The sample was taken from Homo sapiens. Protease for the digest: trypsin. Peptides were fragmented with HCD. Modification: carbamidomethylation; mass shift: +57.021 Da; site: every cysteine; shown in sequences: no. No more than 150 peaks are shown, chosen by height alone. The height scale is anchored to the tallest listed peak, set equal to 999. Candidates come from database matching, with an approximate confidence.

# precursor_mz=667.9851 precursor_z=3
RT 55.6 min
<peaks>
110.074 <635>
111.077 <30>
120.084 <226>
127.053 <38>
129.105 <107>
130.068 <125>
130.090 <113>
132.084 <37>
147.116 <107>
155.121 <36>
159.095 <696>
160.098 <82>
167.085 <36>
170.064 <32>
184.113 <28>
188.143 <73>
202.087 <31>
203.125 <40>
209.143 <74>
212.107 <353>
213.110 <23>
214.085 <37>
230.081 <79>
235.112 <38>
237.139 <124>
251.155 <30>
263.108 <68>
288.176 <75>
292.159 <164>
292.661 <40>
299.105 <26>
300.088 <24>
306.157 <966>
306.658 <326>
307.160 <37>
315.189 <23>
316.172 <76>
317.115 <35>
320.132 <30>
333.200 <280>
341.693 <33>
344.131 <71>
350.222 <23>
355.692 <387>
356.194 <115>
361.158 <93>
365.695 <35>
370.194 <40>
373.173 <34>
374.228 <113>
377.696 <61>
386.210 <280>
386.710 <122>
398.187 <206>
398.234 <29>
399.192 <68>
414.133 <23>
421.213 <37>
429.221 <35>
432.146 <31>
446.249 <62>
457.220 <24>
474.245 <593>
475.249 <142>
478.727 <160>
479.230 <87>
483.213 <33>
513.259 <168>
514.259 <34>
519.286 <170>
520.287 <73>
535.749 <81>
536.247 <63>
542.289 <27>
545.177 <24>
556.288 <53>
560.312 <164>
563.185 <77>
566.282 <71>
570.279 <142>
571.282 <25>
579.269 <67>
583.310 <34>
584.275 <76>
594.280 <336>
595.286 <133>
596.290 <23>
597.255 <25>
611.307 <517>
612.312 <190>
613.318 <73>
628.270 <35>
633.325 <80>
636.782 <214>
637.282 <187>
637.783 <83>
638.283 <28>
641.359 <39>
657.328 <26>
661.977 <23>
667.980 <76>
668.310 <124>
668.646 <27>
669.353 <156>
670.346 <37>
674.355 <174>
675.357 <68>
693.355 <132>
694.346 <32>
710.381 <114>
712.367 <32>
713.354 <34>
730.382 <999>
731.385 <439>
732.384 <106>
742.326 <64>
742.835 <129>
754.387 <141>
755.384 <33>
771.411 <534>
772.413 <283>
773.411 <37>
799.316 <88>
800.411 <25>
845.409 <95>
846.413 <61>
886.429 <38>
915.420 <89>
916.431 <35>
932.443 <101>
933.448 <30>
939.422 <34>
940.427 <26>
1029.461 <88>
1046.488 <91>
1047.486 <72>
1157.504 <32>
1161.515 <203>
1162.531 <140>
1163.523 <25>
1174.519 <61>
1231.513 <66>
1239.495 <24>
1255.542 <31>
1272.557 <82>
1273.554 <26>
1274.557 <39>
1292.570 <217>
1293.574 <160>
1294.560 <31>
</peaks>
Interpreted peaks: y1 +K at 147.116, y2 +W at 333.200, y3 +W at 519.286, y4 +N at 633.325, y5 +P at 730.382, y5(2+) at 365.695, y6 +D at 845.409, y7 +S at 932.443, y1-H2O at 129.105, y1-NH3 at 130.090, y2-H2O at 315.189, y2-NH3 at 316.172, y5-NH3 at 713.354, y7-NH3 at 915.420, y8-H2O at 1029.461, immonium W at 159.095, immonium W M+1 at 160.098, y3 M+1 at 520.287, y5 M+1 at 731.385, y5 M+2 at 732.384, y6 M+1 at 846.413, y7-NH3 M+1 at 916.431, y7 M+1 at 933.448
Suggested sequence: [Carbamyl]-AGEIITVLDDSDPNWWK [90%]
Modified residues: carbamylation on the N-terminus; Formula: C90H132N22O30; Calculated mass: 2000.9480 Da; Error: -7.2 ppm; Share of listed intensity explained: 22%; Backbone bonds with an ion: 7 of 16; Observed mass: 2000.933 Da